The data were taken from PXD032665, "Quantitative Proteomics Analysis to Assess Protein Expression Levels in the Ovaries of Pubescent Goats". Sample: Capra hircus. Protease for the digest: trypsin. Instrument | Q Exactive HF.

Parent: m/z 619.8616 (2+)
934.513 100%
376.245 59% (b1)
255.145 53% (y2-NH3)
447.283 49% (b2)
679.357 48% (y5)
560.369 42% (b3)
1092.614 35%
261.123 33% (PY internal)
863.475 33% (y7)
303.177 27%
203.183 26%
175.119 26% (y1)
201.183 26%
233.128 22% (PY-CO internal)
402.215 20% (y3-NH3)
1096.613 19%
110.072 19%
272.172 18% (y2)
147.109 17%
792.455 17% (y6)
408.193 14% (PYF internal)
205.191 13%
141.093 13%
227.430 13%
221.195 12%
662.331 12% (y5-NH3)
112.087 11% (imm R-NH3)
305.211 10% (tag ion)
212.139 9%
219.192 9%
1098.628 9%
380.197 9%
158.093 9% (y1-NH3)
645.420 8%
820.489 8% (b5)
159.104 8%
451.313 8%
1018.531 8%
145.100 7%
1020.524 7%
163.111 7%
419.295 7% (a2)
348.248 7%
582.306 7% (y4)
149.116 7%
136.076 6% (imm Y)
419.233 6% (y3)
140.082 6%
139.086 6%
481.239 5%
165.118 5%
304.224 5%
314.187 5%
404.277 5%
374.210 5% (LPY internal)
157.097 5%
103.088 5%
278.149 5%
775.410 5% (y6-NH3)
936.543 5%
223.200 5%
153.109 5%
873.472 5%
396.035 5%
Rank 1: (itraq8)-AALPYFPR [0.99]
Modifications: an iTRAQ 8-plex tag on the N-terminus; Precursor error: -3.2 ppm; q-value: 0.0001; Observed mass: 1237.709 Da